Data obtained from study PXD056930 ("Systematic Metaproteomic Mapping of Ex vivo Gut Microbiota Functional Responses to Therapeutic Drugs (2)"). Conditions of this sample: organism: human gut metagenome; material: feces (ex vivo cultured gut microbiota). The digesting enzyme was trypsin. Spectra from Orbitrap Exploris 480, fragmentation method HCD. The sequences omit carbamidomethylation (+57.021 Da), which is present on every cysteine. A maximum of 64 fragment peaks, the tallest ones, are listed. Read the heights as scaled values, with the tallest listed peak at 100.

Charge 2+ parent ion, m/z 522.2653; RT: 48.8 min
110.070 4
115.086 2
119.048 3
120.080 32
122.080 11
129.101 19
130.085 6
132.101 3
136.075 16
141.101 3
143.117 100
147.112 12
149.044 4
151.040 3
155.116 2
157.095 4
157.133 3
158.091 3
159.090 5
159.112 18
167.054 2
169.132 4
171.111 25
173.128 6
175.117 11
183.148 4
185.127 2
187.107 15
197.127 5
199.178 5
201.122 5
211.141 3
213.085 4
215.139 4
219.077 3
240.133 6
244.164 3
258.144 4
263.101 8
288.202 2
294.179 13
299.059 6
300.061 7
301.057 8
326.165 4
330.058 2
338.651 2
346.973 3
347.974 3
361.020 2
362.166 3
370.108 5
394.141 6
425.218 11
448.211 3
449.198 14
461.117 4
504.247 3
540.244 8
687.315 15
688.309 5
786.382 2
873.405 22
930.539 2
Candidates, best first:
- AVSVFDMFK	99%
Chemical formula: C49H74N10O13S
Matched intensity: 64%
Backbone bonds with an ion: 7 of 8
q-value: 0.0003
Neutral mass: 1042.516 Da
Stretches of unproven order: A1-V2
Peaks accounted for: F immonium (120.08) | y1-H2O (129.10) | y1-NH3 (130.09) | a2 (143.12) | y1 (147.11) | internal-VS-CO (159.11) | b2 (171.11) | internal-VS (187.11) | b3-H2O (240.13) | b3 (258.14) | internal-FD (263.10) | y2 (294.18) | internal-VFD (362.17) | internal-FDM (394.14) | y3 (425.22) | internal-SVFD (449.20) | y4 (540.24) | y5 (687.32) | y6 (786.38) | y7 (873.41)